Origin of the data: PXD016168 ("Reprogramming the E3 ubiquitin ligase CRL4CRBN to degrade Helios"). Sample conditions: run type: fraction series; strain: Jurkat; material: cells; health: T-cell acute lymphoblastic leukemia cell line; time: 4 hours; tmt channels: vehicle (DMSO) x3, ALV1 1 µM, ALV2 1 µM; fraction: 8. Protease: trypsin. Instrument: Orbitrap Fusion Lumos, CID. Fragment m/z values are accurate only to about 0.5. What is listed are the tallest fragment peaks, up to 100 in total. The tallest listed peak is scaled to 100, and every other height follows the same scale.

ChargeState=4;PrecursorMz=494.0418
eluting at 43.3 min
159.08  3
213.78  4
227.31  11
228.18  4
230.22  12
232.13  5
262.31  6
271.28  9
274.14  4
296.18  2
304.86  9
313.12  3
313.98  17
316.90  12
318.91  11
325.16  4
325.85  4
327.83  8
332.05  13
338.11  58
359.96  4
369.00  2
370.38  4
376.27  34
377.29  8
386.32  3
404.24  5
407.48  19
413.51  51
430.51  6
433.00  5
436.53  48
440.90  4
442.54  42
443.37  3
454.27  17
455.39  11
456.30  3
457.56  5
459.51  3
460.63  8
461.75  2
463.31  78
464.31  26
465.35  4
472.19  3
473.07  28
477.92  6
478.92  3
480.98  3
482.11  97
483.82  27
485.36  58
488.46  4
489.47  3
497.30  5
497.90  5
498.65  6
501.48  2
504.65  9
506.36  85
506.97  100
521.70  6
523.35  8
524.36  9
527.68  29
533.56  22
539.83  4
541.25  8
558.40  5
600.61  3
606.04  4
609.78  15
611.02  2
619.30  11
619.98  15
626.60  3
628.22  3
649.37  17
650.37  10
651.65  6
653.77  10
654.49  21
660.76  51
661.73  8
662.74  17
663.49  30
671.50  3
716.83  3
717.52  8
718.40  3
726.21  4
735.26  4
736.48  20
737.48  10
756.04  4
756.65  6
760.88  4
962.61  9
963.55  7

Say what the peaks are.
376.27 y(1)
463.31 y(2)
649.37 y(3)
736.48 y(4)
962.61 y(6)
482.11 y(6)++
660.76 y(7)++
454.27 b(2)
541.25 b(3)
271.28 b(3)++
506.36 b(5)++
338.11 b(5)+++
619.30 b(7)++
413.51 b(7)+++
442.54 b(8)+++
533.56 b(10)+++
159.08 imm(W)
377.29 y(1) isotope
464.31 y(2) isotope
737.48 y(4) isotope

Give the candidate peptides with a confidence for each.
1. (+229.16)-SHSIK(+229.16)PESWSK(+229.16) | almost certain

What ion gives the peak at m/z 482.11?
You are looking at y(6)++ at m/z 482.11, which corresponds to the last 6 residues (PESWSK), charge 2+.

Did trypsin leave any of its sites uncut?
None present.